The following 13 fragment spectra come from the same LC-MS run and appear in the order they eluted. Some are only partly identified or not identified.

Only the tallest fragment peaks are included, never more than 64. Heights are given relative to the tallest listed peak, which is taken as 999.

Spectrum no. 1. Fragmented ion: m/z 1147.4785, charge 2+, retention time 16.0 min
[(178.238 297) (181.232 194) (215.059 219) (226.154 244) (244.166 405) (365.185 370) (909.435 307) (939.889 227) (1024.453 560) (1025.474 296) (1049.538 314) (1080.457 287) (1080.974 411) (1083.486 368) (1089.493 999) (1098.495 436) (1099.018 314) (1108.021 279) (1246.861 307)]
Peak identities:
244.166: y2
909.435: b8
1024.453: b9
226.154: y2-H2O
1098.495: precursor-H3PO4++
Sequence: WLHSGRGDDASEEGQNGSS(ph)PK
Estimated probability: 50%

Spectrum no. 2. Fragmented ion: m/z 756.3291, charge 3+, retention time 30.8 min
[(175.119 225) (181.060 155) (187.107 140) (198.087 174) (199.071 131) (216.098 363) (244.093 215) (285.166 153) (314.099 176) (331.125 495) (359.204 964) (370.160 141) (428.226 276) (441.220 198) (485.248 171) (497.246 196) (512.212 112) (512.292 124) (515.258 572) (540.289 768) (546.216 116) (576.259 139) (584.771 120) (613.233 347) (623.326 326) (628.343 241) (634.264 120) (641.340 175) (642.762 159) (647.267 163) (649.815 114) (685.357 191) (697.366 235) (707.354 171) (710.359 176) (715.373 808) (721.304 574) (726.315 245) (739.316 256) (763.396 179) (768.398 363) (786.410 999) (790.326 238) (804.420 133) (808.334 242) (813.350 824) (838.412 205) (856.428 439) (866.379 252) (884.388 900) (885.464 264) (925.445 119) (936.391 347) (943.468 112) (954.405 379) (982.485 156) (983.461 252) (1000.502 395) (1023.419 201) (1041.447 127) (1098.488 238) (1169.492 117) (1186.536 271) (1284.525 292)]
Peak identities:
175.119: y1
359.204: y3
613.233: y5
726.315: y6
813.350: y7
884.388: y8
983.461: y9
1098.488: y10
285.166: b2
739.316: b6
370.160: b6++
954.405: b8
1041.447: b9
1169.492: b10
1284.525: b11
642.762: b11++
428.226: y4-H3PO4
515.258: y5-H3PO4
628.343: y6-H3PO4
715.373: y7-H3PO4
786.410: y8-H3PO4
866.379: y8-H2O
885.464: y9-H3PO4
1000.502: y10-H3PO4
441.220: b4-H3PO4
540.289: b5-H3PO4
641.340: b6-H3PO4
721.304: b6-H2O
808.334: b7-H2O
856.428: b8-H3PO4
936.391: b8-H2O
943.468: b9-H3PO4
1023.419: b9-H2O
512.212: b9-H2O++
1186.536: b11-H3PO4
198.087: internal QS-H2O
216.098: internal QS
244.093: internal QD
331.125: internal SQD
Sequence: RQSS(ph)VTSQSQDVASLSS(ph)PSR
Estimated probability: 55%
Next best: RQS(ph)SVTSQSQDVASLSS(ph)PSR 40%

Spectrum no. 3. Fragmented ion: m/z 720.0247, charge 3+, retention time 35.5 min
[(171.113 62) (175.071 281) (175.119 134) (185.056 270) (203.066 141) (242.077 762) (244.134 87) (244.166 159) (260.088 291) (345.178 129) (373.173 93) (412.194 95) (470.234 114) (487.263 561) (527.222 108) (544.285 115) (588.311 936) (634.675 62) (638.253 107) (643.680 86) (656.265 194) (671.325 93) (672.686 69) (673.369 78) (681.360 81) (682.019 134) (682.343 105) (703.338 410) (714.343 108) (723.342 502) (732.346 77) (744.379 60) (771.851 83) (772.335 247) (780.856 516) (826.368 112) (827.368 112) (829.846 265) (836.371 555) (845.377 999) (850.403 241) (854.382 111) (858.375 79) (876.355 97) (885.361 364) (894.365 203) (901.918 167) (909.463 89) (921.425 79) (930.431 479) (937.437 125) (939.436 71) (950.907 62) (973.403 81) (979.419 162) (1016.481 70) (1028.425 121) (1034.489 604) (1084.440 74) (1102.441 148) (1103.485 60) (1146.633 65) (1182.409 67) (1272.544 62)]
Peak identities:
244.166: y2
744.379: y13++
909.463: y16++
845.377: y7-NH3
714.343: precursor-NH3+++
Sequence: NPEDKSPQLSLSPRPTS(ph)PK
Estimated probability: 30%
Next best: NPEDKSPQLSLS(ph)PRPTSPK 15%; NPEDKSPQLS(ph)LSPRPTSPK 10%

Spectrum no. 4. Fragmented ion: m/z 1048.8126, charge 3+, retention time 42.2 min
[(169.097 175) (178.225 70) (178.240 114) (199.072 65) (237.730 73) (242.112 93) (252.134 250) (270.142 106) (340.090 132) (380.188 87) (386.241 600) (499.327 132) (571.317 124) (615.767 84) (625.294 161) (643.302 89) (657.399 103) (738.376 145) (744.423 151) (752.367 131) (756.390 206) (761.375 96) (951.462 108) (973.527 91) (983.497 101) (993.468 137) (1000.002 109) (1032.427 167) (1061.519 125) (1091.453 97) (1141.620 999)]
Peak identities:
386.241: y4
499.327: y5
657.399: y7
744.423: y8
973.527: y10
1141.620: y12
571.317: y12++
340.090: b3
242.112: b3-H3PO4
1091.453: b11-H3PO4
169.097: internal PA
Sequence: SAT(ph)PATDGRAT(ph)PATEESTVPATQSSALPAAK
Estimated probability: 35%
Next best: S(ph)ATPATDGRAT(ph)PATEESTVPATQSSALPAAK 20%; SAT(ph)PAT(ph)DGRATPATEESTVPATQSSALPAAK 5%; SAT(ph)PATDGRATPATEES(ph)TVPATQSSALPAAK 5%

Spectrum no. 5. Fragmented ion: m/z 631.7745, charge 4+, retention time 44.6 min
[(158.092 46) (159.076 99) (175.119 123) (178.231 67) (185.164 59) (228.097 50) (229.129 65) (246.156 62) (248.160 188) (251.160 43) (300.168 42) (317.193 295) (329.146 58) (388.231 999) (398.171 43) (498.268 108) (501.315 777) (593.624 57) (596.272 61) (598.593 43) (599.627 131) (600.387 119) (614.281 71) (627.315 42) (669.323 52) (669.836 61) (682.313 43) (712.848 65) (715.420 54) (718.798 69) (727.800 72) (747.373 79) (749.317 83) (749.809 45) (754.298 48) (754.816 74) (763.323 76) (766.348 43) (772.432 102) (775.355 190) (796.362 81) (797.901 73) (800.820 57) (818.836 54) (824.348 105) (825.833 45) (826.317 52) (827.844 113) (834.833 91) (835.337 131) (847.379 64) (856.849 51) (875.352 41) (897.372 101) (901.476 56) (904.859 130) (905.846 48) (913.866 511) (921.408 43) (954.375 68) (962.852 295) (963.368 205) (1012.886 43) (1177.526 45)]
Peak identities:
175.119: y1
246.156: y2
317.193: y3
388.231: y4
501.315: y5
251.160: y5++
600.387: y6
772.432: y8
901.476: y9
159.076: b2
962.852: b18++
158.092: y1-NH3
229.129: y2-NH3
300.168: y3-NH3
228.097: b3-H3PO4
329.146: b4-H3PO4
749.317: b8-H3PO4
727.800: b14-H3PO4++
763.323: b15-H3PO4++
827.844: b16-H3PO4++
913.866: b18-H3PO4++
Sequence: SAS(ph)TESGFHNHTDTAEGDVLAAAR
Estimated probability: 50%
Next best: SASTES(ph)GFHNHTDTAEGDVLAAAR 20%; SAST(ph)ESGFHNHTDTAEGDVLAAAR 15%; S(ph)ASTESGFHNHTDTAEGDVLAAAR 5%

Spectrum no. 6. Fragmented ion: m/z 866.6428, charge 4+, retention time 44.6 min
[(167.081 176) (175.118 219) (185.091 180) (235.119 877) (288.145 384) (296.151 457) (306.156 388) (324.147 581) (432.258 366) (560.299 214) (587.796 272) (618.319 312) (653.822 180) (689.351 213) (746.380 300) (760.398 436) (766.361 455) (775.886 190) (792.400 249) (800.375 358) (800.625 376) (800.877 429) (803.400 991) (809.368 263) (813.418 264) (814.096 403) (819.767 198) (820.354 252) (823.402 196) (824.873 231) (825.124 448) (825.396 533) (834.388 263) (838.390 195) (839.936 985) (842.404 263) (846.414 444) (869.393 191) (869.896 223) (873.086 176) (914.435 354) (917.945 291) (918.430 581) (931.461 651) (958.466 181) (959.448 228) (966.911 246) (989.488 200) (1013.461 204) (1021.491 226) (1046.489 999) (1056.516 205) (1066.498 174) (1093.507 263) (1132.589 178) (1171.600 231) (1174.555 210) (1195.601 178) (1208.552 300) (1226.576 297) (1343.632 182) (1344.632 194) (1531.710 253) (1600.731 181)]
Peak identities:
175.118: y1
432.258: y4
618.319: y6
689.351: y7
746.380: y8
803.400: y9
931.461: y10
1046.489: y11
587.796: y12++
306.156: b3
838.390: b8
1531.710: b15
766.361: b15++
966.911: b18++
914.435: y10-NH3
1600.731: y16-H3PO4
800.877: y16-H3PO4++
869.393: y17-H3PO4++
1343.632: y27-H3PO4++
288.145: b3-H2O
917.945: b18-H3PO4++
869.896: y17-H3PO4++ 13C
Sequence: APHWTSASLTEAAAHPHS(ph)PEMKDQGGAGEGLSR
Estimated probability: 90%
Next best: APHWTSASLT(ph)EAAAHPHSPEMKDQGGAGEGLSR 5%

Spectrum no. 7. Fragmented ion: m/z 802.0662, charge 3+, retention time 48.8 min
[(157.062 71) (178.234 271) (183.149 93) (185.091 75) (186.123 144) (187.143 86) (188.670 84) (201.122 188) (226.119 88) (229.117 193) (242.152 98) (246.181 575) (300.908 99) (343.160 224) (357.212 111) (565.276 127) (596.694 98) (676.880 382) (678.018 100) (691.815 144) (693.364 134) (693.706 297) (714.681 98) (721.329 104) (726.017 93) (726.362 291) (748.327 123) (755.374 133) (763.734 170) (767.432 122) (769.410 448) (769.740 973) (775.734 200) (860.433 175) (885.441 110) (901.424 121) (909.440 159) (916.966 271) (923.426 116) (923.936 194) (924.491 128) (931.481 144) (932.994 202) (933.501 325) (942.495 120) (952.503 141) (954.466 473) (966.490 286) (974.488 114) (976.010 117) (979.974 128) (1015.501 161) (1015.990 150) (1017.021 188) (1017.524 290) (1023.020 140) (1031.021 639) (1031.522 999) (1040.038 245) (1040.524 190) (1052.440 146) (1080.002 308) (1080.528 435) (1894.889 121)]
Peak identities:
246.181: y2
676.880: y12++
1031.522: y18++
229.117: b2
343.160: b3
885.441: b8
1052.440: b9
923.426: b16++
979.974: b17++
1080.002: b19++
357.212: y3-H2O
932.994: y17-H3PO4++
954.466: b9-H3PO4
966.490: b18-H3PO4++
1031.021: b19-H3PO4++
201.122: a2
769.410: precursor-H3PO4+++
185.091: internal SP
226.119: internal PQ
769.740: precursor-H3PO4+++ 13C
933.501: y17-H3PO4++ 13C
Sequence: LDNVGETRS(ph)PQDRSPILAEVK
Estimated probability: 85%

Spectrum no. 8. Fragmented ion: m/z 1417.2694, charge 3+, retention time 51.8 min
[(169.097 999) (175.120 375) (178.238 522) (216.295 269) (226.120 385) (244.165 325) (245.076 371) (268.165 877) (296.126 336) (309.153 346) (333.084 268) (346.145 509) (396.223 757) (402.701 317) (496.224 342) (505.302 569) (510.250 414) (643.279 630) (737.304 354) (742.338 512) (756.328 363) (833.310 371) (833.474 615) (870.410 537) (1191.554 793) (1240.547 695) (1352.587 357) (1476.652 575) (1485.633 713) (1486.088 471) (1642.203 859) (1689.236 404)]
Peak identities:
505.302: y5
833.474: y8
1352.587: y24++
1485.633: y26++
1642.203: y29++
346.145: b3
643.279: b6
742.338: b7
870.410: b8
268.165: internal PAV
Sequence: VMDEPAVQPSEPVS(ph)PSC(cam)DYDTETDEAKEDDAKESLSAK
Estimated probability: 40%
Next best: VMDEPAVQPS(ph)EPVSPSC(cam)DYDTETDEAKEDDAKESLSAK 20%

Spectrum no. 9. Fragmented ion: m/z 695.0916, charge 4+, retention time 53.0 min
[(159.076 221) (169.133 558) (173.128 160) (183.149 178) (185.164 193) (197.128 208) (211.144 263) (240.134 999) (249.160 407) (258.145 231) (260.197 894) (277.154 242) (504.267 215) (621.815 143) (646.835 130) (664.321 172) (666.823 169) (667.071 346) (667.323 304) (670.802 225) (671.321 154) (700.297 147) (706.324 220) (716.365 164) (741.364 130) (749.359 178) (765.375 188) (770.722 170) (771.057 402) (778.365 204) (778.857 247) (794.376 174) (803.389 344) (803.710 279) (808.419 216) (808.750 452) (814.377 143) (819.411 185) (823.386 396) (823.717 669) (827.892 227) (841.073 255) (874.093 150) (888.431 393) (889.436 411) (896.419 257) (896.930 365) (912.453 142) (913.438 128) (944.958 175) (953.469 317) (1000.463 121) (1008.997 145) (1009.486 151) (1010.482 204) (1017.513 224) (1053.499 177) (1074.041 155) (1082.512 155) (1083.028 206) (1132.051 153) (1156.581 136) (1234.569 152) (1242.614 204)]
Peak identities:
700.297: y5
912.453: y7
778.365: y12++
827.892: y13++
896.419: y14++
1053.499: y17++
765.375: y19+++
794.376: y20+++
1234.569: y21++
823.386: y21+++
666.823: y23++++
211.144: b2
258.145: y2-H2O
803.389: b15-NH3++
1242.614: b22-H2O++
183.149: a2
667.071: y23++++ 13C
667.323: y23++++ 13C2
823.717: y21+++ 13C
Sequence: LPVSSSTSNLHVDREQDVITC(cam)YEK
Estimated probability: 90%

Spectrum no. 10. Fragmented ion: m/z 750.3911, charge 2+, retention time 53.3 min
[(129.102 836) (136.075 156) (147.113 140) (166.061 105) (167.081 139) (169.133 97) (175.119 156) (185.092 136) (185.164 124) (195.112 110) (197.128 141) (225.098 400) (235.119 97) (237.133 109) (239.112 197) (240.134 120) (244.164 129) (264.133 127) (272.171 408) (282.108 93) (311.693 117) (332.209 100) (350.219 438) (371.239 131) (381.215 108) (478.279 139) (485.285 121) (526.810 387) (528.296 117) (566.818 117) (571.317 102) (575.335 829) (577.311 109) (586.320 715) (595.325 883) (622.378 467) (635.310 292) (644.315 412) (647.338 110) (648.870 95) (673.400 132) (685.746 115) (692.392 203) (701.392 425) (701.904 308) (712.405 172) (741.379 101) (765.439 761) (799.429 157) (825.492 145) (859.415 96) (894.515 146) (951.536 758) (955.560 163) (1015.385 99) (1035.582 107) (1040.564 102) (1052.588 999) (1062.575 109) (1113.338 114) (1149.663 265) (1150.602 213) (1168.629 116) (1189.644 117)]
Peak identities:
175.119: y1
272.171: y2
371.239: y3
485.285: y4
712.405: y6
825.492: y7
644.315: y11++
350.219: b3
894.515: y8-H3PO4
951.536: y9-H3PO4
1052.588: y10-H3PO4
1189.644: y11-H3PO4
595.325: y11-H3PO4++
635.310: y11-H2O++
332.209: b3-H2O
577.311: b6-H3PO4
185.164: a2
701.392: precursor-H3PO4++
741.379: precursor-H2O++
Sequence: LVHTGS(ph)LNINVPR
Estimated probability: 99%

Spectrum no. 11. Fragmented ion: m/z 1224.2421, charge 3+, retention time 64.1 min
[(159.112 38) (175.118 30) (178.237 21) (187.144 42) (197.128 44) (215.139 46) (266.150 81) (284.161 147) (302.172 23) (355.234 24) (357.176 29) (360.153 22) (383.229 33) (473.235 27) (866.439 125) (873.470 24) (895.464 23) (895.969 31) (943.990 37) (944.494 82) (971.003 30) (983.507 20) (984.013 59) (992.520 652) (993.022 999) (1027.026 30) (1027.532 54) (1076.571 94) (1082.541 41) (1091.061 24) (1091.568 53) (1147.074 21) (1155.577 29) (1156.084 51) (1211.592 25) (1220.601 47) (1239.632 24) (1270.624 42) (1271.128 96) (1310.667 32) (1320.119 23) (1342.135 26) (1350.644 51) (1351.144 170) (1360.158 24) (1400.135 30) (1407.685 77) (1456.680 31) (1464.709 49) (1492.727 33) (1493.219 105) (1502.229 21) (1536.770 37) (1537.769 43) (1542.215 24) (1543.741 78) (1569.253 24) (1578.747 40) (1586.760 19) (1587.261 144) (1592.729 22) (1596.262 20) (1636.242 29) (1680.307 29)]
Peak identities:
175.118: y1
866.439: y7
1076.571: y9
1239.632: y10
1310.667: y11
1536.770: y13
895.464: y15++
943.990: y16++
992.520: y17++
215.139: b2
302.172: b3
873.470: b9
983.507: y17-H2O++
984.013: y17-NH3++
1027.026: y18-H3PO4++
1091.061: y19-H3PO4++
1155.577: y20-H3PO4++
1270.624: y22-H3PO4++
1350.644: y23-H3PO4++
1492.727: y26-H3PO4++
1586.760: y28-H3PO4++
197.128: b2-H2O
284.161: b3-H2O
383.229: b4-H2O
187.144: a2
360.153: internal STGN
895.969: y15++ 13C
944.494: y16++ 13C
993.022: y17++ 13C
1027.532: y18-H3PO4++ 13C
1091.568: y19-H3PO4++ 13C
1156.084: y20-H3PO4++ 13C
1271.128: y22-H3PO4++ 13C
1493.219: y26-H3PO4++ 13C
1537.769: y13 13C
Sequence: ITSVSTGNLC(cam)TEEQS(ph)PPPRPEAYPIPTQTYTR
Estimated probability: 99%

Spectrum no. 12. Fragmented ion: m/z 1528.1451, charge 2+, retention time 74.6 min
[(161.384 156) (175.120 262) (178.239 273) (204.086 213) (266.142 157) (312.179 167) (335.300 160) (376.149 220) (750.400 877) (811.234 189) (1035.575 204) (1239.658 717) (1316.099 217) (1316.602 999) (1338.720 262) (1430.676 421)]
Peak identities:
175.120: y1
312.179: y2
750.400: y6
1035.575: y9
1239.658: y11
1338.720: y12
376.149: internal DPY
Sequence: LDPYDS(ph)S(ph)EDDKEYVGFATLPNQVHR
Estimated probability: 40%
Next best: LDPY(ph)DS(ph)SEDDKEYVGFATLPNQVHR 20%; LDPY(ph)DSS(ph)EDDKEYVGFATLPNQVHR 20%

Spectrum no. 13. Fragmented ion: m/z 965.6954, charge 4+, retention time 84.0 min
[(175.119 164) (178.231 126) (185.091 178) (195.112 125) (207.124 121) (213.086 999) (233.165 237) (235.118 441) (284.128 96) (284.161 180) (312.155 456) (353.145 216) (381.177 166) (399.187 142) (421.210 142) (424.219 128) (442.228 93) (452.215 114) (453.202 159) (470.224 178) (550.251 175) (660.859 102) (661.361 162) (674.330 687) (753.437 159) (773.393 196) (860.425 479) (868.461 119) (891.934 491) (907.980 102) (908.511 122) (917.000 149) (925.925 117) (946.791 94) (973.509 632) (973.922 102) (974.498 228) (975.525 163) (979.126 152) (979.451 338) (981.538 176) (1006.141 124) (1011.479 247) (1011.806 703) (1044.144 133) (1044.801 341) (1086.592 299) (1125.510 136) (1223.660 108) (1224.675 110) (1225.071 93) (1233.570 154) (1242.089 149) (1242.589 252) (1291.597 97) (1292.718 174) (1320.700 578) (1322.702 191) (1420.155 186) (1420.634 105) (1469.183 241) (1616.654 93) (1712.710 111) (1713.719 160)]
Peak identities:
175.119: y1
674.330: y5
773.393: y6
860.425: y7
973.509: y8
1086.592: y9
1223.660: y10
1320.700: y11
660.859: y11++
979.451: y27+++
1044.144: y29+++
1242.089: y24-H3PO4++
233.165: a2
284.161: internal SVP
312.155: internal PDV
399.187: internal PDVS
421.210: internal PPPE
470.224: internal PDVSA
550.251: internal PPPEE
661.361: y11++ 13C
1242.589: y24-H3PO4++ 13C
Sequence: FLPDVSAPPPEEPHSDS(ph)EGAGSGAQPHLLSVPELC(cam)R
Estimated probability: 30%
Next best: FLPDVSAPPPEEPHS(ph)DSEGAGSGAQPHLLSVPELC(cam)R 25%; FLPDVS(ph)APPPEEPHSDSEGAGSGAQPHLLSVPELC(cam)R 15%; FLPDVSAPPPEEPHSDSEGAGS(ph)GAQPHLLSVPELC(cam)R 15%

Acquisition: The specimen is from Mus musculus. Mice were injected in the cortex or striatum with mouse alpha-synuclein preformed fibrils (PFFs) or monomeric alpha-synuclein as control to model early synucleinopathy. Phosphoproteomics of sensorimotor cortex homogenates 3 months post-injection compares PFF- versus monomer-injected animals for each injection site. Experimental condition: strain: C57; material: sensorimotor cortex homogenate; treatment: alpha-synuclein preformed fibrils; time: 3 months post-injection; extract: phosphopeptide enrichment (PolyMAC). The peptides result from digestion with trypsin. Fragmentation was carried out by HCD, with Orbitrap Fusion Lumos as the instrument.